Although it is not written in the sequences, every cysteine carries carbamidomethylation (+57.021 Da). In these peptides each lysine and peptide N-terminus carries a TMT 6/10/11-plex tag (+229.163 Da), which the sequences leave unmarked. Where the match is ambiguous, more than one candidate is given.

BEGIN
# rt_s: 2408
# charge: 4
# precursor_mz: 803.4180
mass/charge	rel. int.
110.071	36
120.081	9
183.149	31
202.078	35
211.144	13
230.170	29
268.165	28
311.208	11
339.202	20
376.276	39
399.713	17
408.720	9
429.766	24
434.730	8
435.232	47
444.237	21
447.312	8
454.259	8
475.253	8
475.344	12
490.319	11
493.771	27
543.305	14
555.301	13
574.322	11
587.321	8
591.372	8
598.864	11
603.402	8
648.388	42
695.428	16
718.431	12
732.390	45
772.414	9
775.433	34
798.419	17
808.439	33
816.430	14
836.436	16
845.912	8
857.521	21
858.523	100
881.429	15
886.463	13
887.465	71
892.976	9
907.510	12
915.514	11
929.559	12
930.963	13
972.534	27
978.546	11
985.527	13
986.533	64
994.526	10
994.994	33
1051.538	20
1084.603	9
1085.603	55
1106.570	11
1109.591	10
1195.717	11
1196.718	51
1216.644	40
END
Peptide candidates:
1) LYSSQVAMDTTIEAVQIHGGYGYVK plus a sodium ion in place of a proton (+21.982 Da), site not determined, probability 0.90
Protein match: Cyclohex-1-ene-1-carbonyl-CoA dehydrogenase (EU348_08455, A0A411DLF9)
Position in protein: 321-345
Precursor neutral mass: 3209.643 Da
Identified fragments:
376.276: y1
110.071: imm(H)
808.439: b5
230.170: intact tag
972.534: y7
1051.538: y17++
836.436: y13++
695.428: y4
555.301: y8++
475.344: y2
907.510: b6
915.514: y6
978.546: b7
1109.591: b8
892.976: y14++

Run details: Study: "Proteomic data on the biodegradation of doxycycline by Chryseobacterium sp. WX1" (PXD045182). The sample is from Chryseobacterium sp. P567. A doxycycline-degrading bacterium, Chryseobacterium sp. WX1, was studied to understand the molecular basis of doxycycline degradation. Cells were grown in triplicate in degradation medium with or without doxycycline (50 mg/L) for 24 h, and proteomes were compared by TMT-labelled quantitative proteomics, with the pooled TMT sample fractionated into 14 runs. The sample: strain: WX1; material: cells; time: 24 h; medium: doxycycline degradation medium. Protein cleavage by trypsin. The spectra come from Orbitrap Exploris 480, and fragmentation was by HCD.